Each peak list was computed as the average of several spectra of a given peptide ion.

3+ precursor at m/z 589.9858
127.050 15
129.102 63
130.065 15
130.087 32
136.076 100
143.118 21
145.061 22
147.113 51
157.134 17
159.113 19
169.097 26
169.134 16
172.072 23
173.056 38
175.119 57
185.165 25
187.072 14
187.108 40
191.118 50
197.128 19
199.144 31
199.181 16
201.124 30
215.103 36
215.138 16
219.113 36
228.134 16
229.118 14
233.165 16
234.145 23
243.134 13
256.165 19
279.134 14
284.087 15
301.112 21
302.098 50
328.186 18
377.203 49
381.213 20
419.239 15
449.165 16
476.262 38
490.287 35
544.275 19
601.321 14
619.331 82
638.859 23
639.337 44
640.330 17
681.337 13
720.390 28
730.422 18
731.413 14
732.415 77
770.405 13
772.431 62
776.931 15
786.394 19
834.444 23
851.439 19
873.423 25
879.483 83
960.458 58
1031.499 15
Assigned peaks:
* 147.113 = y1
* 234.145 = y2
* 381.213 = y3
* 544.275 = y4
* 681.337 = y5
* 851.439 = y7
* 215.103 = b2
* 328.186 = b3
* 129.102 = y1-H2O
* 130.087 = y1-NH3
* 187.108 = a2
* 228.134 = int. AVG
* 136.076 = immonium Y
Possible sequences:
#1 VDLYGK[+71.0371]AVGLHYFSK [99%]
Calculated monoisotopic mass: 1766.9356 Da
Explained intensity: 24%
Protein: Outer membrane porin F (ompF, P02931)
Protein positions: 33-47
Residues whose order the peaks leave open: V1-D2, Y4-V8, G9-L10

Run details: The sample was obtained from Escherichia coli. Note that fragmentation was by HCD.